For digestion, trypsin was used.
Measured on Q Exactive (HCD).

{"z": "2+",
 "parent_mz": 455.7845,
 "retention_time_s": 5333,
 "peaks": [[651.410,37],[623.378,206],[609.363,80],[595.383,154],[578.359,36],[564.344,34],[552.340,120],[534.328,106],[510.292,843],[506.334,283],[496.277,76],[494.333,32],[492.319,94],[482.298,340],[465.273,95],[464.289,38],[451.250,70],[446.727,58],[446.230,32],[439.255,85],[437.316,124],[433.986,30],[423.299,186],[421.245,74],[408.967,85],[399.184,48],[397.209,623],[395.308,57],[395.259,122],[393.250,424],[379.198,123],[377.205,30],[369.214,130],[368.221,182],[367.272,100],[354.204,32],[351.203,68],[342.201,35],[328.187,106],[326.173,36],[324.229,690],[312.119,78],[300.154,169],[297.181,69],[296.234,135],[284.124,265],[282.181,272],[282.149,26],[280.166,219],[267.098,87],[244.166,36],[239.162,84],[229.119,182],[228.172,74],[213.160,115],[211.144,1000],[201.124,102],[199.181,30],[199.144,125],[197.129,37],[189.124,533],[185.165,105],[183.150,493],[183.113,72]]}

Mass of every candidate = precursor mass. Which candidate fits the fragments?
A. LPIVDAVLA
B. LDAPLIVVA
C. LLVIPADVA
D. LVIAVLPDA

Option B: LDAPLIVVA. b and y ions matched: 4 for A, 6 for B, 1 for C and 1 for D.

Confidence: confident
Interpreted peaks:
y2 189.124
b2 229.119
b3 300.154
b4 397.209
b5 510.292
b6 623.378
b4-H2O 379.198
a2 201.124
a4 369.214
a5 482.298
a6 595.383
int APL 282.181
int DAP 284.124
int PLI 324.229
int PLIV 423.299